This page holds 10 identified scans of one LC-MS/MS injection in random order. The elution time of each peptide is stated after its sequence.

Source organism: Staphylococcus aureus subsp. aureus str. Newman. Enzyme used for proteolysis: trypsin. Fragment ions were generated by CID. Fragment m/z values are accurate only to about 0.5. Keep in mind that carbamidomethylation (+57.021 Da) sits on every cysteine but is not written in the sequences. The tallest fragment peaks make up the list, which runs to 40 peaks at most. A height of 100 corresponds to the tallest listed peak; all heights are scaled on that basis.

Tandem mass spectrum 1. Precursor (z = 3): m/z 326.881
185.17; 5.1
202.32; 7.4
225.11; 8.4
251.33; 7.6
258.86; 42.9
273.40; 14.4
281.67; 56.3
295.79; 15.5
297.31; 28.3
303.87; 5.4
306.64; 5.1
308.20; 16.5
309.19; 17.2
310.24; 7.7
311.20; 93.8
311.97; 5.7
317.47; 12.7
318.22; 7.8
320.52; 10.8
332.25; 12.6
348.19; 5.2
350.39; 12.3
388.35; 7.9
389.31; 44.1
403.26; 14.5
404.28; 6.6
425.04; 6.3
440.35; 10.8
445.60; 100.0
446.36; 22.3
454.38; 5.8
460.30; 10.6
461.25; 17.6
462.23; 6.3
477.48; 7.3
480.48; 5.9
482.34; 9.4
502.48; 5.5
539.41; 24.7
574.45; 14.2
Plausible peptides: {"VK[Label:13C(6)15N(2)]QLLAYK[Label:13C(6)15N(2)]": "very likely, 90%"}
Fragment matches: 295.79 (b5++); 308.20 (y5++); 318.22 (y2); 389.31 (y3); 440.35 (y7++); 477.48 (b4); 502.48 (y4)
Recorded at 34.3 min

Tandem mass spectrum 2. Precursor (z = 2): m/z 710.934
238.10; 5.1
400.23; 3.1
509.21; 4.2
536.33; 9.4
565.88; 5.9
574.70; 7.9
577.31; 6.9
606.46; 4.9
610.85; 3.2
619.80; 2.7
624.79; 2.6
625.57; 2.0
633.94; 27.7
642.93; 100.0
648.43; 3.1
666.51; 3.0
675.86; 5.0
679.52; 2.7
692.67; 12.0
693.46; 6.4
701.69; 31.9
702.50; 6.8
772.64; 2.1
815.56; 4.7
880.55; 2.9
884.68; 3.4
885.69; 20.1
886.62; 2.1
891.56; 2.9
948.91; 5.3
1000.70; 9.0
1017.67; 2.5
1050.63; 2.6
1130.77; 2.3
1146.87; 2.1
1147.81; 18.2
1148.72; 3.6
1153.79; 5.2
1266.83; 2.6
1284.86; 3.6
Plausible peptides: {"K[Label:13C(6)15N(2)]HFDLR[Label:13C(6)15N(4)]PAGIIK[Label:13C(6)15N(2)]": "near certain, 99%"}
Fragment matches: 536.33 (b4); 606.46 (y6); 633.94 (b11++ or y11-H2O++); 642.93 (y11++); 701.69 (precursor-H2O++); 772.64 (y7); 815.56 (b6); 884.68 (a7); 885.69 (y8); 886.62 (y8 isotope); 1000.70 (y9); 1130.77 (y10-NH3); 1147.81 (y10); 1148.72 (y10 isotope); 1153.79 (b10); 1284.86 (y11)
Recorded at 44.9 min

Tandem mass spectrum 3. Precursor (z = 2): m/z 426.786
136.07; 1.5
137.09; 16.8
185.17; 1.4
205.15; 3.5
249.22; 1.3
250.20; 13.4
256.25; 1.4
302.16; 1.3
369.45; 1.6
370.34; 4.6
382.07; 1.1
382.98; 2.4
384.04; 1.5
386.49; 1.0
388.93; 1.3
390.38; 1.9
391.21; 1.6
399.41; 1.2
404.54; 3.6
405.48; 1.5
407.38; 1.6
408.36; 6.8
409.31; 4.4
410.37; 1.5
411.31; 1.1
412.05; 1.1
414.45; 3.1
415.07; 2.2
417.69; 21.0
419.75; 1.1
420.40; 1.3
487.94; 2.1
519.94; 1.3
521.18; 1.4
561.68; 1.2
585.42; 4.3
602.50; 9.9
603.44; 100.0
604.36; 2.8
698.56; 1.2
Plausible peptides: {"IK[Label:13C(6)15N(2)]PHITK[Label:13C(6)15N(2)]": "near certain, 98%"}
Fragment matches: 137.09 (y1-H2O); 250.20 (b2); 370.34 (y6++); 417.69 (precursor-H2O++); 585.42 (y5-H2O); 603.44 (y5); 604.36 (y5 isotope)
Recorded at 13.3 min

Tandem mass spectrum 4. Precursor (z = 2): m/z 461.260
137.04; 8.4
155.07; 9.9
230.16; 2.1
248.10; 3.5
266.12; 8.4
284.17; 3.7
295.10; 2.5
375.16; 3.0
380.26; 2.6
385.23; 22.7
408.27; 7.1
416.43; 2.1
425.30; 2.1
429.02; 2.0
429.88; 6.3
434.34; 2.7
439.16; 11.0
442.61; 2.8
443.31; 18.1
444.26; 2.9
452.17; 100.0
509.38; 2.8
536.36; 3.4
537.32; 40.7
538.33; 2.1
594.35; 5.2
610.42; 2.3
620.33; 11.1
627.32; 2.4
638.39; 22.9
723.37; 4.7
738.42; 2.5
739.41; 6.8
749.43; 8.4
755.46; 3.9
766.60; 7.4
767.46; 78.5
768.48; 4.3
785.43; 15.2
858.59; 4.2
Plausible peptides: {"R[Label:13C(6)15N(4)]QLETEK[Label:13C(6)15N(2)]": "near certain, 99%"}
Fragment matches: 137.04 (y1-H2O); 155.07 (y1); 266.12 (y2-H2O); 284.17 (y2); 295.10 (b2); 380.26 (a3); 385.23 (y3); 408.27 (b3); 452.17 (precursor-H2O++); 509.38 (a4); 537.32 (b4); 538.33 (b4 isotope); 620.33 (b5-H2O); 627.32 (y5); 638.39 (b5); 738.42 (y6-NH3); 739.41 (a6); 749.43 (b6-H2O); 755.46 (y6); 767.46 (b6); 768.48 (b6 isotope)
Recorded at 13.1 min

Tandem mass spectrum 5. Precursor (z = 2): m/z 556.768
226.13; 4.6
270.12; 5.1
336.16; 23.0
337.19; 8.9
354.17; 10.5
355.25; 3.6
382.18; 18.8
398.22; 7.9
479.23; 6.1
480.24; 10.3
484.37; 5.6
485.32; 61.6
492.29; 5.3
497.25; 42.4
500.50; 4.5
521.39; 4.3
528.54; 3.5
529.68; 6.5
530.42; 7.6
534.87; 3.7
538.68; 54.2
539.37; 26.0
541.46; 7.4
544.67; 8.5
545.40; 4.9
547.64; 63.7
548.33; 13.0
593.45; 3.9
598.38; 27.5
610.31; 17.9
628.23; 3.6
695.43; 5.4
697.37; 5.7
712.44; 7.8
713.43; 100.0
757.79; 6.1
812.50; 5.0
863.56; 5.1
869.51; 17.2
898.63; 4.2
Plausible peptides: {"ENGVDLSQDK[Label:13C(6)15N(2)]": "near certain, 99%"}
Fragment matches: 226.13 (b2-H2O); 270.12 (y2); 382.18 (b4-H2O); 398.22 (y3); 485.32 (y4); 492.29 (y9++); 497.25 (b5-H2O); 547.64 (precursor-H2O++); 598.38 (y5); 610.31 (b6-H2O); 628.23 (b6); 695.43 (y6-H2O); 697.37 (b7-H2O); 713.43 (y6); 812.50 (y7); 869.51 (y8)
Recorded at 38.4 min

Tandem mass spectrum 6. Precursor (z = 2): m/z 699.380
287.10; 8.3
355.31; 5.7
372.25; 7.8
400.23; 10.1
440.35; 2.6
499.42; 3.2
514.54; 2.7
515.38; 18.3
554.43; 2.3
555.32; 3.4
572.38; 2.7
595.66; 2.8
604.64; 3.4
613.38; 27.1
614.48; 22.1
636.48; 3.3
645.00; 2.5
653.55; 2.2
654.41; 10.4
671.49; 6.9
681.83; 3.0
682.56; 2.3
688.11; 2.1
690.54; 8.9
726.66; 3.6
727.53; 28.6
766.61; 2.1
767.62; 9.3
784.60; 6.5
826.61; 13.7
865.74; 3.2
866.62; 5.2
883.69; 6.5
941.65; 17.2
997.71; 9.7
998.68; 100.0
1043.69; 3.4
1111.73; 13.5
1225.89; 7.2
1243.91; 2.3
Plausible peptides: {"TANIGDVIVCTVK[Label:13C(6)15N(2)]": "near certain, 99%"}
Fragment matches: 287.10 (b3); 355.31 (y3); 372.25 (a4); 400.23 (b4); 440.35 (b5-NH3); 515.38 (y4); 554.43 (b6-H2O); 555.32 (b6-NH3); 572.38 (b6); 613.38 (y11++); 614.48 (y5); 653.55 (b7-H2O); 654.41 (b7-NH3); 671.49 (b7); 690.54 (precursor-H2O++); 727.53 (y6); 766.61 (b8-H2O); 767.62 (b8-NH3); 784.60 (b8); 826.61 (y7); 865.74 (b9-H2O); 866.62 (b9-NH3); 883.69 (b9); 941.65 (y8); 998.68 (y9); 1043.69 (b10); 1111.73 (y10)
Recorded at 89.0 min

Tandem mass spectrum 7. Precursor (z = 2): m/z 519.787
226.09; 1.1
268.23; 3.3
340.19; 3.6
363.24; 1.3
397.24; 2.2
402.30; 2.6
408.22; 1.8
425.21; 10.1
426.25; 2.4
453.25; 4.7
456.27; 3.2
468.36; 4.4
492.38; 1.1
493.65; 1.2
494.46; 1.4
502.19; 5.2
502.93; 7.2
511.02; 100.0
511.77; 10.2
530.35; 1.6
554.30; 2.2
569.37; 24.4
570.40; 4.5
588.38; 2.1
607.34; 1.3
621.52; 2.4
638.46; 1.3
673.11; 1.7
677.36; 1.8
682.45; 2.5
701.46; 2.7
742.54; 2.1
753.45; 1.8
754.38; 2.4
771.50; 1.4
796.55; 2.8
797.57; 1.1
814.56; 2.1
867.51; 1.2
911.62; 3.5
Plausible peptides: {"QNNITAEIK[Label:13C(6)15N(2)]": "near certain, 99%"}
Fragment matches: 226.09 (b2-NH3); 268.23 (y2); 340.19 (b3-NH3); 397.24 (y3); 453.25 (b4-NH3); 468.36 (y4); 511.02 (precursor-H2O++); 511.77 (precursor-NH3++); 554.30 (b5-NH3); 569.37 (y5); 570.40 (y5 isotope); 682.45 (y6); 754.38 (b7-NH3); 796.55 (y7); 797.57 (y7 isotope)
Recorded at 38.7 min

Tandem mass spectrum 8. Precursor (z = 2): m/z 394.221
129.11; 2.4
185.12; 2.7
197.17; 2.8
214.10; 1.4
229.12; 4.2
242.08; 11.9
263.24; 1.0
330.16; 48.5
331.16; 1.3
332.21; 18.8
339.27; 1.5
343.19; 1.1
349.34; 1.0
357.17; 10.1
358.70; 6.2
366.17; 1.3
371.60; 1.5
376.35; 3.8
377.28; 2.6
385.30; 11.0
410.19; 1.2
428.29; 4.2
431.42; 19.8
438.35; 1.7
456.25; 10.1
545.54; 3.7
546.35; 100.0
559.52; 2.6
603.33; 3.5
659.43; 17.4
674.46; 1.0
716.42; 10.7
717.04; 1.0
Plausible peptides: {"AGIDVFR[Label:13C(6)15N(4)]": "near certain, 99%"}
Fragment matches: 129.11 (b2); 185.12 (y1); 242.08 (b3); 330.16 (y5++); 332.21 (y2); 357.17 (b4); 358.70 (y6++); 385.30 (precursor-H2O++); 428.29 (a5); 431.42 (y3); 456.25 (b5); 546.35 (y4); 603.33 (b6); 659.43 (y5); 716.42 (y6)
Recorded at 67.2 min

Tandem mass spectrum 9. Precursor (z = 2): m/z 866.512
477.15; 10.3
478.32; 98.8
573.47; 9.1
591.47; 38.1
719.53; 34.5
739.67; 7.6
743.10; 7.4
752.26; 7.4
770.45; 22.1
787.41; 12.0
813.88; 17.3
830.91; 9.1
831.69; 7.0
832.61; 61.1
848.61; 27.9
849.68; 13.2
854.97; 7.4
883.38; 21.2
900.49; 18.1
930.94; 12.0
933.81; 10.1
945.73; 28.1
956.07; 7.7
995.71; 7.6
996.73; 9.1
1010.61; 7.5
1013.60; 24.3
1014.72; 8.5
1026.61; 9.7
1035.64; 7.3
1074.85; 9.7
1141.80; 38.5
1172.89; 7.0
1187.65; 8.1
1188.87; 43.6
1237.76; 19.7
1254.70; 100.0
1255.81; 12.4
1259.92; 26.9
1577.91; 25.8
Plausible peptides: {"MLDIANEILQLPLLK[Label:13C(6)15N(2)]": "near certain, 99%"}
Fragment matches: 478.32 (y4); 573.47 (y5-H2O); 591.47 (y5); 719.53 (y6); 770.45 (b7-NH3); 787.41 (b7); 832.61 (y7); 883.38 (b8-NH3); 900.49 (b8); 945.73 (y8); 995.71 (b9-H2O); 1013.60 (b9); 1014.72 (b9 isotope); 1074.85 (y9); 1141.80 (b10); 1188.87 (y10); 1237.76 (b11-NH3); 1254.70 (b11); 1255.81 (b11 isotope); 1259.92 (y11); 1577.91 (b14)
Recorded at 146.0 min

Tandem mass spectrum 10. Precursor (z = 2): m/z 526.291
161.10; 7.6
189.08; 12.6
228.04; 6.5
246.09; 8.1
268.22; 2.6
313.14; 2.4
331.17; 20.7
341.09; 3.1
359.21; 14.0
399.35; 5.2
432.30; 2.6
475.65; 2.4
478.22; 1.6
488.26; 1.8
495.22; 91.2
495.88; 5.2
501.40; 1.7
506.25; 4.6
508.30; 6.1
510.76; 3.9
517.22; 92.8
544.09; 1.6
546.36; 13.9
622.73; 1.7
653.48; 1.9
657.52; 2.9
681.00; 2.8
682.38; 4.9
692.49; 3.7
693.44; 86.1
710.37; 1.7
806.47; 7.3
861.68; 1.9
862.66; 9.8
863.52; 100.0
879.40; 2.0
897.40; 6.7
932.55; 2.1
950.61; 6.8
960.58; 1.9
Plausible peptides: {"TSGIFFMIK[Label:13C(6)15N(2)]": "near certain, 99%"}
Fragment matches: 161.10 (a2); 189.08 (b2); 228.04 (b3-H2O); 246.09 (b3); 268.22 (y2); 331.17 (a4); 341.09 (b4-H2O); 359.21 (b4); 399.35 (y3); 432.30 (y7++); 488.26 (b5-H2O); 506.25 (b5); 517.22 (precursor-H2O++); 546.36 (y4); 693.44 (y5); 806.47 (y6); 863.52 (y7); 879.40 (b8-H2O); 897.40 (b8); 932.55 (y8-H2O); 950.61 (y8)
Recorded at 105.4 min